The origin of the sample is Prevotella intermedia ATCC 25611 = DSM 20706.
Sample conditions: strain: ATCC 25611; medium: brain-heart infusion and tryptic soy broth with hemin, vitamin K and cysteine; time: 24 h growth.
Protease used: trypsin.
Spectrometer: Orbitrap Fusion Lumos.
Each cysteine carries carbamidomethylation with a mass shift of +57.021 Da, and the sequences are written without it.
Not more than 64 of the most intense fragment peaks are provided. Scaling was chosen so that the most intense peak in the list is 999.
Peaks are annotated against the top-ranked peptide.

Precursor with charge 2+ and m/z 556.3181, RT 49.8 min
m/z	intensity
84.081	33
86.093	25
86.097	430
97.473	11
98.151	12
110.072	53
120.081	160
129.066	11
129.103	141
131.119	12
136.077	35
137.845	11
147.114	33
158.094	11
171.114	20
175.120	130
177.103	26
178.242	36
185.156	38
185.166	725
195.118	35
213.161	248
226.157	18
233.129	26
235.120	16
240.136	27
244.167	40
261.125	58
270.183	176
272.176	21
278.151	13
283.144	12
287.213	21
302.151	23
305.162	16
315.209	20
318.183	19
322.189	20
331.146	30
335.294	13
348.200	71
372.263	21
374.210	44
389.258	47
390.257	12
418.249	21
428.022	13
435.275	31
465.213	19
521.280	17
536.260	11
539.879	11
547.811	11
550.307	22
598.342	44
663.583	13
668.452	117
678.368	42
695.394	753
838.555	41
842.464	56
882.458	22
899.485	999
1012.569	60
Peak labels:
y1 +R	175.120
y2 +F	322.189
y3 +I	435.275
y4 +Y	598.342
y5 +P	695.394
y5++	348.200
y6 +F	842.464
y7 +G	899.485
y8 +I	1012.569
b2 +VI	213.161
b3 +G	270.183
y1-NH3	158.094
y2-NH3	305.162
y3-NH3	418.249
y5-NH3	678.368
y7-NH3	882.458
a2	185.166
parent-NH3++	547.811
int IG	171.114
int PY-CO	233.129
int PY	261.125
int GFP	302.151
int IGF	318.183
int PYI	374.210
int FPYI	521.280
L/I immonium	86.097
F immonium	120.081
Y immonium	136.077
Candidates, best first: {"VIGFPYIFR": 0.99}
Theoretical neutral mass: 1110.6226 Da
Mass error: -0.9 ppm
Explained intensity: 81%
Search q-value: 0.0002
Order not fixed by the main ion series: none